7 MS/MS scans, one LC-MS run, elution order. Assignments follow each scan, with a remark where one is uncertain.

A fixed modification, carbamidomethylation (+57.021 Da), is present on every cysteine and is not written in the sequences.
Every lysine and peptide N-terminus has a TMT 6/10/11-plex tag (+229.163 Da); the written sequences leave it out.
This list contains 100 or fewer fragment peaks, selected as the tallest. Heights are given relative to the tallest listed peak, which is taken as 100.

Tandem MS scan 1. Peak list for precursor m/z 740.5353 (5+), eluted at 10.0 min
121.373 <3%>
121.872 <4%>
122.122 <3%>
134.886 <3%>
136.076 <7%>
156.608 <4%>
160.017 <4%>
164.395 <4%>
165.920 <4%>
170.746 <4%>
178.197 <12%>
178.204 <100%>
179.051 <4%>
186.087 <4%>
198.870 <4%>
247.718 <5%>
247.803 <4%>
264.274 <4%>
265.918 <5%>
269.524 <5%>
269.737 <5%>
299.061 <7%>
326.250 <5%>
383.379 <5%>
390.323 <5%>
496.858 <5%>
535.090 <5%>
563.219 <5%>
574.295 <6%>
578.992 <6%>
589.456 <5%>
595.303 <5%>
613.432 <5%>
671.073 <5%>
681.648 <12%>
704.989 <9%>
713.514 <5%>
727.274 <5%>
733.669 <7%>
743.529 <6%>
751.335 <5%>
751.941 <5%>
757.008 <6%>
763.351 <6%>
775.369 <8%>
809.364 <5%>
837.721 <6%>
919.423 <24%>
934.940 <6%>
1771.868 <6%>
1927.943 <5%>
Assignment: unidentified

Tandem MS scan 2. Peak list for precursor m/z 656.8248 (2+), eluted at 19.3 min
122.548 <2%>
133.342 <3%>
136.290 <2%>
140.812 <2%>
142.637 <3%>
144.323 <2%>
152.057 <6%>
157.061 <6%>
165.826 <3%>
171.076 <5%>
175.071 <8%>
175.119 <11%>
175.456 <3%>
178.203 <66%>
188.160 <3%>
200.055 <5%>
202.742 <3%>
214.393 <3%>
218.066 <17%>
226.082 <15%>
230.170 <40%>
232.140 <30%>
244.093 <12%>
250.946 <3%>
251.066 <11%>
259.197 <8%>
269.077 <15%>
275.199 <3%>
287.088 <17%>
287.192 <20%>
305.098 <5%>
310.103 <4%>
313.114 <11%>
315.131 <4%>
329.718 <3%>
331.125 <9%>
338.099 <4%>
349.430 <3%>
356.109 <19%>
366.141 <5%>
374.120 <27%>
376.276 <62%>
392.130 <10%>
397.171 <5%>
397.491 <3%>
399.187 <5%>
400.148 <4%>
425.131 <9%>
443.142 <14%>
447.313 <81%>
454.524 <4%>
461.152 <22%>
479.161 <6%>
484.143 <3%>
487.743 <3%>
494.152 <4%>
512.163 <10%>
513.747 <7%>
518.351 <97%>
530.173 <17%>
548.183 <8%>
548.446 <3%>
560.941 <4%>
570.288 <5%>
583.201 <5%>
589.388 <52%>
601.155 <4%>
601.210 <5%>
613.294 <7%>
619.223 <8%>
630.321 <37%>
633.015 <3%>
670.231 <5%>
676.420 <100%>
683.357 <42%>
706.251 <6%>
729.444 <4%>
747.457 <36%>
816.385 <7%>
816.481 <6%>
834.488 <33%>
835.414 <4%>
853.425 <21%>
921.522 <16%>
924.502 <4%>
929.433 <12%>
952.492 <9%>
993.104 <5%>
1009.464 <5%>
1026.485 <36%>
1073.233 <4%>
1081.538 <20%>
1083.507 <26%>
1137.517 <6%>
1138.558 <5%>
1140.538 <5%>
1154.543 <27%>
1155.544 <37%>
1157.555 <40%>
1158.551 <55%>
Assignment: none found

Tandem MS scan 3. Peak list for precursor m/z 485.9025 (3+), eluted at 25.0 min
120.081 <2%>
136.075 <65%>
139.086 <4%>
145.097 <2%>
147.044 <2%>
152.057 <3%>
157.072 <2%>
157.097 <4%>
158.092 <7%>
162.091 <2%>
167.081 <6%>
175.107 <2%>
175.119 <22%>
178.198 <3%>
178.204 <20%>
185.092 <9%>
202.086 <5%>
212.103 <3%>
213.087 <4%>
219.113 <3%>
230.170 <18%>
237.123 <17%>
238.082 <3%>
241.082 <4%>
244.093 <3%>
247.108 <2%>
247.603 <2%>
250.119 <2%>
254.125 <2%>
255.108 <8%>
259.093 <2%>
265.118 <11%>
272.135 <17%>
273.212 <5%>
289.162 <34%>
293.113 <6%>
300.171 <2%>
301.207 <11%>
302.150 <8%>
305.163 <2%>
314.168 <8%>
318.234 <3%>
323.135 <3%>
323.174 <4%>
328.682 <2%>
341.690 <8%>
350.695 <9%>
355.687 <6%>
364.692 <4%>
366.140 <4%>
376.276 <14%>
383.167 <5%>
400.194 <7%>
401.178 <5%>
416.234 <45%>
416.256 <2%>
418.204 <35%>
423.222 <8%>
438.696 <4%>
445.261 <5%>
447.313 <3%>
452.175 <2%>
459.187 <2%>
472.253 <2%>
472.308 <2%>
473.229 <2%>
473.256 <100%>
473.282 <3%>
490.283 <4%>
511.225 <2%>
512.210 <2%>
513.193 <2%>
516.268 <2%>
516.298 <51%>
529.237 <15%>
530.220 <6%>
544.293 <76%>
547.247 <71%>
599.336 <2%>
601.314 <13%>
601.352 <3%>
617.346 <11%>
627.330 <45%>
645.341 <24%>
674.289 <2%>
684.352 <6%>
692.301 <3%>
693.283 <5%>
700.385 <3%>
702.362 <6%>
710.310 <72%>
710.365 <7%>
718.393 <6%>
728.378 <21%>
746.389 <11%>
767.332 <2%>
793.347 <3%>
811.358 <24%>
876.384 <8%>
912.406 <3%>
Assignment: ADGATTYEENR (prob. 99%)
Residues the ladder does not order: none
Fragment annotation: {"473.256": "b3+", "544.293": "b4+", "710.310": "y5+", "547.247": "y4+", "136.075": "Imm-Y", "516.298": "a4+", "627.330": "b5-H2O+", "416.234": "b2+", "418.204": "y3+", "289.162": "y2+", "811.358": "y6+", "645.341": "b5+", "175.119": "y1+", "728.378": "b6-H2O+", "230.170": "tag ion", "272.135": "y2-NH3+", "237.123": "internal-TY-CO", "529.237": "y4-H2O+", "265.118": "internal-TY", "617.346": "a5+", "746.389": "b6+", "301.207": "b1+", "158.092": "y1-NH3+", "400.194": "y3-H2O+", "718.393": "a6+", "293.113": "internal-YE", "530.220": "y4-NH3+", "401.178": "y3-NH3+", "693.283": "y5-NH3+", "273.212": "a1+", "445.261": "a3+", "241.082": "internal-EE-H2O", "912.406": "y7+", "244.093": "internal-EN", "692.301": "y5-H2O+", "793.347": "y6-H2O+", "259.093": "internal-EE", "247.108": "internal-TY-H2O"}

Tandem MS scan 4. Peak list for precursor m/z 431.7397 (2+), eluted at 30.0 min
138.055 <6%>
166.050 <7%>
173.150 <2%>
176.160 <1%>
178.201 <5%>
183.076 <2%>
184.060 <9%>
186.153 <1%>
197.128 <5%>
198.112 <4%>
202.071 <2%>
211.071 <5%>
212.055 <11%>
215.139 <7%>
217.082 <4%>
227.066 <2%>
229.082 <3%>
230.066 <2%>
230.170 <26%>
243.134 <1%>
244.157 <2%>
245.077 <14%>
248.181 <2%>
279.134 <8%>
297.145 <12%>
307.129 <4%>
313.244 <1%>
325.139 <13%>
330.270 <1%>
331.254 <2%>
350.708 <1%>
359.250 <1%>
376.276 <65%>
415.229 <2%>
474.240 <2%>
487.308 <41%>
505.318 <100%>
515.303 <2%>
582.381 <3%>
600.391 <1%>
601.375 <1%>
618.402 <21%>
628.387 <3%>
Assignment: no confident match

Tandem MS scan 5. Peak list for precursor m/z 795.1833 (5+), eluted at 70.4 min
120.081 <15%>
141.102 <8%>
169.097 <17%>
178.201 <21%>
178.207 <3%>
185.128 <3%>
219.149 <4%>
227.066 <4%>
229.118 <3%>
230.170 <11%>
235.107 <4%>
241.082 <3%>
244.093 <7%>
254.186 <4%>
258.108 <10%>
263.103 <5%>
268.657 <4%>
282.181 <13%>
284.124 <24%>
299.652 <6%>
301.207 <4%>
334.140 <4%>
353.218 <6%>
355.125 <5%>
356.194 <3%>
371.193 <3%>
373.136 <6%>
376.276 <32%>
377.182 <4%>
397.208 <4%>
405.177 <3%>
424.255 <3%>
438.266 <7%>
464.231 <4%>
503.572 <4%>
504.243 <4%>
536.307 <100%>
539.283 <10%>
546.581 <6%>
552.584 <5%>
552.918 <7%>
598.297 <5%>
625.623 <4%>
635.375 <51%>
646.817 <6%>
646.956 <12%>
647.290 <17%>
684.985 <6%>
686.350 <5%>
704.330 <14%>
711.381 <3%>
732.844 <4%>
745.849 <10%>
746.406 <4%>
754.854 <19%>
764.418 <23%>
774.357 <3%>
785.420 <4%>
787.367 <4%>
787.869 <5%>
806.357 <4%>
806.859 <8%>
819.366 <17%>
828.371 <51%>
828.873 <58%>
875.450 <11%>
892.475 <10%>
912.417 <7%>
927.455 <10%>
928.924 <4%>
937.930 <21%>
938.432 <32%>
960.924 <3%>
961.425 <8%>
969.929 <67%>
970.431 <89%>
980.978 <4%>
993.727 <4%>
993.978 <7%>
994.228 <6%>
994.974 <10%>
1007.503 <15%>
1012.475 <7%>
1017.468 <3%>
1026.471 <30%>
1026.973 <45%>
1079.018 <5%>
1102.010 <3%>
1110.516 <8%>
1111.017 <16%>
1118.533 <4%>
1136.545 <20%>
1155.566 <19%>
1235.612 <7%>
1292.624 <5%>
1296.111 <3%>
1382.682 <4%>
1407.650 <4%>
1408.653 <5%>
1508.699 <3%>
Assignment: AHCLSEVEHDTM[Oxidation]PADLPAIAADFVEDQEVCK (prob. 99%)
Residues the ladder does not order: S5-E6, V7-E8, P13-A14, P17-A18, I19-D22
Fragment annotation: {"536.307": "y2+", "970.431": "b15++ iso1", "969.929": "b15++", "828.873": "b12++ iso1", "635.375": "y3+", "828.371": "b12++", "1026.973": "b16++ iso1", "376.276": "y1+", "1026.471": "b16++", "284.124": "internal-PAD", "764.418": "y4+", "1136.545": "y7+", "1155.566": "b8+", "754.854": "b11++", "169.097": "internal-PA", "819.366": "b12-H2O++", "647.290": "b15+++ iso1", "1111.017": "b18++ iso1", "1007.503": "y6+", "120.081": "Imm-F", "704.330": "b10++", "282.181": "internal-LPA", "646.956": "b15+++", "230.170": "tag ion", "875.450": "y5-NH3+", "892.475": "y5+", "539.283": "internal-PAIAAD", "927.455": "b6+", "258.108": "internal-QE", "745.849": "b11-H2O++", "1110.516": "b18++", "141.102": "internal-PA-CO", "552.918": "b12+++ iso1", "438.266": "b2+", "993.978": "parent++++ iso1", "1235.612": "y8+", "244.093": "internal-DQ", "912.417": "b14++", "646.817": "b9++", "994.228": "parent++++ iso2", "353.218": "internal-PAIA", "373.136": "internal-EDQ", "299.652": "b3++", "355.125": "internal-EDQ-H2O", "552.584": "b12+++", "598.297": "b3+", "1292.624": "b9+", "263.103": "internal-DF", "1408.653": "b10+ iso1", "993.727": "parent++++", "1407.650": "b10+", "235.107": "internal-DF-CO", "268.657": "y2++", "503.572": "b11+++", "1118.533": "y7-H2O+", "334.140": "internal-ADF", "301.207": "b1+", "464.231": "b6++", "1382.682": "y9+", "746.406": "y4-H2O+", "397.208": "internal-PADL", "405.177": "internal-AADF", "229.118": "internal-EV", "711.381": "b4+", "960.924": "b15-H2O++", "185.128": "internal-AI", "424.255": "internal-PAIAA", "371.193": "internal-IAAD", "1017.468": "b16-H2O++", "356.194": "b4++", "1508.699": "b11+"}

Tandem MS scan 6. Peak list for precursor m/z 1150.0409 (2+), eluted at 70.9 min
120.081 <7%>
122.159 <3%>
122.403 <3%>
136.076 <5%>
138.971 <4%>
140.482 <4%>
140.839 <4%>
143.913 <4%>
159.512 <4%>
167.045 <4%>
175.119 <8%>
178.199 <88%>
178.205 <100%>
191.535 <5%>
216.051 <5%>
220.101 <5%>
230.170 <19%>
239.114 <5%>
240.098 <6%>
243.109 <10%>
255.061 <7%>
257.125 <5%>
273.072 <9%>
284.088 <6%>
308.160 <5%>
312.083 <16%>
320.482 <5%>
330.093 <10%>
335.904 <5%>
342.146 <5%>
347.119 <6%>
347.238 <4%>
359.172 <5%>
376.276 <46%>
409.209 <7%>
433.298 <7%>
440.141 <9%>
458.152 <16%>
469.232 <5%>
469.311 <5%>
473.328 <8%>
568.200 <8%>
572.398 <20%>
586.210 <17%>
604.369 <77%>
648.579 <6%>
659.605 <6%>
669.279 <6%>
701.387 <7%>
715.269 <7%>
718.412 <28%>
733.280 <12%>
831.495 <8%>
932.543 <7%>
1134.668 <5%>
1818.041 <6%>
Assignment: unidentified

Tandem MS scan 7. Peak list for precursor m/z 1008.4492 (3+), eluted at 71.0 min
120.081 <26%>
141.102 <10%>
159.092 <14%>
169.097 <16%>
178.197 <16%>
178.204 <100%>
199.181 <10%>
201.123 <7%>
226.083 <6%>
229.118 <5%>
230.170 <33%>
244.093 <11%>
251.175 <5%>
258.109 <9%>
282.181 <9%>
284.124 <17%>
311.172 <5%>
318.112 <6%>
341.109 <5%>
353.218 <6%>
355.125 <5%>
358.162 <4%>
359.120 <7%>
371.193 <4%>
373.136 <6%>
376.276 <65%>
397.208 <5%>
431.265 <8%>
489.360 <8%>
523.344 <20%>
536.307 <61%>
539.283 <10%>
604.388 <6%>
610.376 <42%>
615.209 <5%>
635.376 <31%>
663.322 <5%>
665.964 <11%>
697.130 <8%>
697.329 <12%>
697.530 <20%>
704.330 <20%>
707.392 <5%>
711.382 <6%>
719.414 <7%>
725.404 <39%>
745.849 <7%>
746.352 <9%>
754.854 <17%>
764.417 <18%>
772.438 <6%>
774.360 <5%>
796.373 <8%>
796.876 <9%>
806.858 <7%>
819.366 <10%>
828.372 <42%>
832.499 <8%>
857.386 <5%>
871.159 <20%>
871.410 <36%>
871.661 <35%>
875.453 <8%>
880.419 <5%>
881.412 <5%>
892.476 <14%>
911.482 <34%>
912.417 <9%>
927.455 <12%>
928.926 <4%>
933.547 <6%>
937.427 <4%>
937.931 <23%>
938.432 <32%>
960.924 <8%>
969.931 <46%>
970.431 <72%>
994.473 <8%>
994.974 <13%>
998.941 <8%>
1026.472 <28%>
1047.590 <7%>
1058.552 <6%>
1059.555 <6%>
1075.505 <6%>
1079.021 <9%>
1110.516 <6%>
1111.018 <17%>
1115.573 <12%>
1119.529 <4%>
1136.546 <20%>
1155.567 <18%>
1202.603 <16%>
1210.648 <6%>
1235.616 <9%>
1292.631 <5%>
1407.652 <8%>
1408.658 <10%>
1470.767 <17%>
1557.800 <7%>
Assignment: no reliable match

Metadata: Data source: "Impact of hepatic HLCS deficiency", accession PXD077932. Sampled organism(s): Mus musculus. Sample details: run type: fraction series; material: liver; genotype: Hlcs floxed; time: 24 h fasted; tmt mix: eGFP-injected control and iCre-injected Hlcs liver knockout; fraction: 19. The sample was digested using trypsin. Fragment spectra were generated by HCD and measured on Orbitrap Fusion Lumos.